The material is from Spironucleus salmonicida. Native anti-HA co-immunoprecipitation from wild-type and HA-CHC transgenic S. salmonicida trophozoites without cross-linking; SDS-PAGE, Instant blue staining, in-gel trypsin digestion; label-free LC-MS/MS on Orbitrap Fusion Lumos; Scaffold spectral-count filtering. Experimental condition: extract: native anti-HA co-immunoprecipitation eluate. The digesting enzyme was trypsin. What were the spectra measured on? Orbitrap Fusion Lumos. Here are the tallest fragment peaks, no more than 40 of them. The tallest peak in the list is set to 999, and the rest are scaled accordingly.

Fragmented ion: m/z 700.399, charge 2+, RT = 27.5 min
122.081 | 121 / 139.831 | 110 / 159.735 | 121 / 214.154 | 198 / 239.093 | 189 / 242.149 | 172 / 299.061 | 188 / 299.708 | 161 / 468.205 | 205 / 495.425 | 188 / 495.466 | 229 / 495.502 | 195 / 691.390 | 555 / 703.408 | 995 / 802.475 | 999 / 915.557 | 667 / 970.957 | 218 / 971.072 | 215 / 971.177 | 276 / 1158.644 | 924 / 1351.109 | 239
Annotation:
703.408 y6
802.475 y7
915.557 y8
1158.644 y10
242.149 b2
468.205 b4-NH3
214.154 a2
691.390 prec-H2O^2+
Best hit: QINEIVSIQSIR, 0.90
PTMs: none; Chemical formula: C60H106N18O20; Calculated monoisotopic mass: 1398.7831 Da; Explained intensity: 66%; Bonds covered: 4 of 11; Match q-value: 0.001; Taxon: Spironucleus salmonicida; Order taken from the database: Q1-I2, N3-E4, S7-R12